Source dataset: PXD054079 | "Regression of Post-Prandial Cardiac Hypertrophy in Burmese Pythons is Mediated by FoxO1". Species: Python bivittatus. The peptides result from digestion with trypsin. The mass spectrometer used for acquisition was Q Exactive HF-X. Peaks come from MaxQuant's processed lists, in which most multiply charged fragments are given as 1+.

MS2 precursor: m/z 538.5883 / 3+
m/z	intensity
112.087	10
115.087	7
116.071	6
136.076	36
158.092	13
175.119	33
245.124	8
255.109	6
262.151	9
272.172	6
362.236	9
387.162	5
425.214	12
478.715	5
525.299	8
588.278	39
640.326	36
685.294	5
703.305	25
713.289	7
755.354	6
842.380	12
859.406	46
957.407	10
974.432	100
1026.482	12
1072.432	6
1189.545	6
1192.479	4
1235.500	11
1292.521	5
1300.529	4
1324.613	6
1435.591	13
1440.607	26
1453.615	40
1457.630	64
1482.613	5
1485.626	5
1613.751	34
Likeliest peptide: (+304.21)-GYDDRDYYSR - secure
Monoisotopic mass: 1612.7442 Da
Backbone bonds with an ion: 9 of 9
Source protein: Transformer-2 protein homolog beta (TRA2B, A0A9F3VZ94)
Ion assignments:
y7 974.432
y6 859.406
y4 588.278
b3 640.326
immonium Y 136.076
precursor 1613.751
y1 175.119
y5 703.305
y1-NH3 158.092
y3 425.214
y6-NH3 842.380
b6 1026.482
y9-NH3 1235.500
y7-NH3 957.407
immonium R-NH3 112.087
y2 262.151
b1 362.236
y2-NH3 245.124
b2 525.299
b7 1189.545
y8-NH3 1072.432
b4 755.354
internal DDR 387.162
y5-H2O 685.294
y7-H2O^2 478.715